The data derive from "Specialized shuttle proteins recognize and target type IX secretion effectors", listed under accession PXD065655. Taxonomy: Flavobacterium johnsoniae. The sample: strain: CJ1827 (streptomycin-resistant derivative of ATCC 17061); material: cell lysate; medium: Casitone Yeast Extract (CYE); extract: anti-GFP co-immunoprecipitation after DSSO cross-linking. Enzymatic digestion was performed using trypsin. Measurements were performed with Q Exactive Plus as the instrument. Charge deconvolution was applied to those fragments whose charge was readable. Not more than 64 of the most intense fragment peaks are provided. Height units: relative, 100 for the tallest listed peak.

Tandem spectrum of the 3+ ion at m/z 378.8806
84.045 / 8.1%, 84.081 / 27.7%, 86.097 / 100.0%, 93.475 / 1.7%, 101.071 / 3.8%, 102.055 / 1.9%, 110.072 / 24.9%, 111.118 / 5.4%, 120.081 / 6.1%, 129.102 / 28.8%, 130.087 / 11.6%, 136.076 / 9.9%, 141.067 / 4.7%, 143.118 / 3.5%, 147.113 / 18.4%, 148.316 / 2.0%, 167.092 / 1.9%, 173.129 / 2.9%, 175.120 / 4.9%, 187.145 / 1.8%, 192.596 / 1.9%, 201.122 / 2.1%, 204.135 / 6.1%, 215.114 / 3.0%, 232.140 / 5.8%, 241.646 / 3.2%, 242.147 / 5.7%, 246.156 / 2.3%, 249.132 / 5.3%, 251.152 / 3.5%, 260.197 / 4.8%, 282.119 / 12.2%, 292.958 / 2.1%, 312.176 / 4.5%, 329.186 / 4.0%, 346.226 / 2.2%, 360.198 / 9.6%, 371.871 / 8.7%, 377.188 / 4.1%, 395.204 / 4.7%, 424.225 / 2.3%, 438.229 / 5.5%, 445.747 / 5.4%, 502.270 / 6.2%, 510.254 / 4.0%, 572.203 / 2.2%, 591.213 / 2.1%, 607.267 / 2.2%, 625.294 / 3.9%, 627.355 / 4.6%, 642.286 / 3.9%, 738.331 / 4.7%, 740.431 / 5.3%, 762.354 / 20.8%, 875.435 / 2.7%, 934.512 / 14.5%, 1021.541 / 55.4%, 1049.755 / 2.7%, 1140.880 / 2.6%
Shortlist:
1) ISH(+57.02)LTEHLK, 0.85
Mods: carbamidomethylation on H3; Chemical formula: C50H83N15O15; Calculated mass: 1133.6193 Da; Error: +0.6 ppm; Bond coverage: 6 of 8; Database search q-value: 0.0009; Source protein: Small ribosomal subunit protein uS15 (rpsO, A5FJZ2); Residues: 35-43; Residues whose order the peaks leave open: T5-H7
Explained peaks: {"imm. E-H2O": 84.045, "imm. K-NH3": 84.081, "imm. L/I": 86.097, "imm. E": 102.055, "imm. H": 110.072, "y(1)-H2O": 129.102, "y(1)-NH3": 130.087, "y(1)": 147.113, "a(2)": 173.129, "b(2)": 201.122, "internal HL": 251.152, "y(2)": 260.197, "internal SH(+57.02)": 282.119, "y(7)+++": 312.176, "b(3)-H2O": 377.188, "b(3)": 395.204, "b(7)++": 438.229, "y(8)-H2O++": 502.270, "y(5)": 627.355, "y(6)": 740.431, "b(7)": 875.435, "y(7)": 934.512, "y(8)": 1021.541}